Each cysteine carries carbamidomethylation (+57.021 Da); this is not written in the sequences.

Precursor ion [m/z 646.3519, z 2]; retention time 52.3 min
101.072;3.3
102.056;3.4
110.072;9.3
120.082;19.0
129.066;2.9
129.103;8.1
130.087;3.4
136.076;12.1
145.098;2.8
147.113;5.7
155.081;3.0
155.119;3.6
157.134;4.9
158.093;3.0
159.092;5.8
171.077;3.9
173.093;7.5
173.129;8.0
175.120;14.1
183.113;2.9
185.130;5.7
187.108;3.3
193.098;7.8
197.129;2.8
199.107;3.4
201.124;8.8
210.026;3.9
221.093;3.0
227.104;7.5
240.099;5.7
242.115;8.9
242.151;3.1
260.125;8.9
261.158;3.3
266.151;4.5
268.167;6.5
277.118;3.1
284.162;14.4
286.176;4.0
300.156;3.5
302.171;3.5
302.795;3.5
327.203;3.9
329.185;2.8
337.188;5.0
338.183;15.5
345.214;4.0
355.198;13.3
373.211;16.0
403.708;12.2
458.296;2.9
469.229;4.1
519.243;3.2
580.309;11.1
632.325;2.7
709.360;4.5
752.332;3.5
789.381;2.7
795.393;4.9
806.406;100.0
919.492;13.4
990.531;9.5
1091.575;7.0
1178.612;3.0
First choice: LSTALPEIEYR
P(correct): 99%
Close rivals: -
Mods: none
Elemental formula: C58H94N14O19
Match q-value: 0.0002
Protein's organism: Rattus norvegicus
Order taken from the database: I8-E9
Fragment matches:
806.406 → y6
373.211 → b4
338.183 → y2
284.162 → b3-H2O
175.120 → y1
919.492 → y7
355.198 → b4-H2O
403.708 → y6 2+
136.076 → imm Y
580.309 → y4
990.531 → y8
242.115 → internal STA-H2O
260.125 → internal STA
201.124 → b2
173.129 → a2
227.104 → internal PE
173.093 → internal TA
1091.575 → y9
268.167 → internal TAL-H2O
185.130 → internal AL
157.134 → internal AL-CO
709.360 → y5
469.229 → internal PEIE
286.176 → internal TAL
345.214 → a4
302.171 → b3
102.056 → imm E
199.107 → internal PE-CO
158.093 → y1-NH3
1178.612 → y10
155.081 → internal TA-H2O
183.113 → b2-H2O
145.098 → internal TA-CO
789.381 → y6-NH3

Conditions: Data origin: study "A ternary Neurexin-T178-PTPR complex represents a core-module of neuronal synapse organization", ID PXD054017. Species in the dataset: Mus musculus and Rattus norvegicus. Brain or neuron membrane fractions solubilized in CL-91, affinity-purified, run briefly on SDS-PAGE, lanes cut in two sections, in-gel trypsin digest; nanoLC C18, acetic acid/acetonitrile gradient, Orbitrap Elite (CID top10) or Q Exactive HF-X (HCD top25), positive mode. Digestion protease: trypsin. Fragmentation by HCD.